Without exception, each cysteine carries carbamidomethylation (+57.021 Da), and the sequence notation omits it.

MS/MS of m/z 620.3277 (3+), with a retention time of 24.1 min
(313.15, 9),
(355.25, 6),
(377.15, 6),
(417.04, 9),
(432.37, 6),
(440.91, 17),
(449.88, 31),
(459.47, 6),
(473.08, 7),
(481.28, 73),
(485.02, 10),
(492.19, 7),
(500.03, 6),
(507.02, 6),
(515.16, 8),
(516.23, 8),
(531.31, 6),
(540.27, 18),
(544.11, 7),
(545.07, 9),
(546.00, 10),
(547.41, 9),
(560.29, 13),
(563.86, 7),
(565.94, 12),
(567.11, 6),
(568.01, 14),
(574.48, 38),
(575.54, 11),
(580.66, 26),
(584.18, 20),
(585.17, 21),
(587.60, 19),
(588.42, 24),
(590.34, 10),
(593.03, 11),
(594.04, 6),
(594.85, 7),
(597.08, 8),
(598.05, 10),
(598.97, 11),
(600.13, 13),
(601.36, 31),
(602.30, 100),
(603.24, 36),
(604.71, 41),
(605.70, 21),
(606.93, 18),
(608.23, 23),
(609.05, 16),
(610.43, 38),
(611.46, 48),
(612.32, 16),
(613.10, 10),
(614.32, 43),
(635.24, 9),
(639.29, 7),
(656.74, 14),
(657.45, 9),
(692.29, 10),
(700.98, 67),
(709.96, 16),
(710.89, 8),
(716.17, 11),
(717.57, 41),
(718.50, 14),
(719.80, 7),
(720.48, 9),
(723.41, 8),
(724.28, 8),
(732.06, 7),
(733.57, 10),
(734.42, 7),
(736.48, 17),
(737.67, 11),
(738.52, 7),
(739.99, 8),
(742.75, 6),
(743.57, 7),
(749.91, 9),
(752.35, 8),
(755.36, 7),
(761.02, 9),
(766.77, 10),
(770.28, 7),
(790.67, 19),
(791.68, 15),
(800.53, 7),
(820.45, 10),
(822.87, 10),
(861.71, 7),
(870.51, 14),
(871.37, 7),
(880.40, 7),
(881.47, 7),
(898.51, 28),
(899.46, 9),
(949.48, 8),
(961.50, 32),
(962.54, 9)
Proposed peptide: QLKAESLQPQEDAVFR, 99%
Modified residues: none
Calculated mass: 1857.9585 Da
Explained intensity: 25%
Bonds covered: 4 of 15
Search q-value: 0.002
Residues the ladder does not order: Q1-A4, E5-S6, L7-Q8, P9-D12, A13-R16
Assignments: b8²⁺ at 449.88 | y8²⁺ at 481.28 | y4 at 492.19 | y5-NH3 at 590.34 | y10²⁺ at 602.30 | p-H2O³⁺ at 614.32 | b6 at 657.45 | y12²⁺ at 709.96 | y6 or y13-H2O²⁺ at 736.48 | b8 at 898.51 | b8 M+1 at 899.46 | y8 at 961.50 | y8 M+1 at 962.54

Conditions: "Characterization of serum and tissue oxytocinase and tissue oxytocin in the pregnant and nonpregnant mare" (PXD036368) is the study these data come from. The origin of the sample is Equus caballus. Peptides were produced with trypsin as the protease. Note that the instrument was Orbitrap Fusion. Fragment tolerance: 0.5 m/z.